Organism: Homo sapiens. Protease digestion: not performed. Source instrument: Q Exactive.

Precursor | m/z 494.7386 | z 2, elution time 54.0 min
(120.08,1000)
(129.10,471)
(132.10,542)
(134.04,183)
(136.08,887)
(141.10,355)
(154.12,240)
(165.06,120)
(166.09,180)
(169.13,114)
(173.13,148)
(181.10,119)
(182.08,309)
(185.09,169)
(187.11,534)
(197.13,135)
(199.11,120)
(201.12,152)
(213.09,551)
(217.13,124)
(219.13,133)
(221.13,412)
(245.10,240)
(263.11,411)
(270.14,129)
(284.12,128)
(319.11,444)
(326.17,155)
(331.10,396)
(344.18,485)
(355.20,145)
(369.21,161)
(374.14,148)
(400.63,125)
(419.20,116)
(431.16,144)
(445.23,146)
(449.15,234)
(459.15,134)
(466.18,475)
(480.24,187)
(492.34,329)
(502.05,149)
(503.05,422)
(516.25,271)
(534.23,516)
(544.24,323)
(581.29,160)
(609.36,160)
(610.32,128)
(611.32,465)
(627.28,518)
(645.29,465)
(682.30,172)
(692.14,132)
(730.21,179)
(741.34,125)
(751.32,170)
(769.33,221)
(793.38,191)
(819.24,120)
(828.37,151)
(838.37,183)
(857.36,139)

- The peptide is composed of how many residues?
  9 amino acid residues.

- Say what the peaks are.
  {"132.10": "y1+", "627.28": "b6-H2O+", "344.18": "y3+", "645.29": "b6+", "544.24": "b5+", "516.25": "a5+", "245.10": "b2+", "793.38": "b8-CH4SO+", "480.24": "b5-CH4SO+", "581.29": "b6-CH4SO+", "326.17": "y3-H2O+", "374.14": "b3+", "445.23": "y4+", "431.16": "b4+", "857.36": "b8+", "181.10": "b2-CH4SO+"}

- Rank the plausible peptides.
  M(+15.99)PEGLTPDL
Certainty: very high, 99%
Other candidates: none in contention

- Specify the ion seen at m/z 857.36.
  At m/z 857.36: b8+, corresponding to the first 8 residues (MPEGLTPD), charge 1+.

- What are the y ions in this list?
  y1, y3 and y4.

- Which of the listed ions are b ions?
  b2, b3, b4, b5, b6 and b8.

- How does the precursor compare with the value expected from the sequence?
  Taking 494.7364 as the calculated m/z, the error equals +4.4 ppm.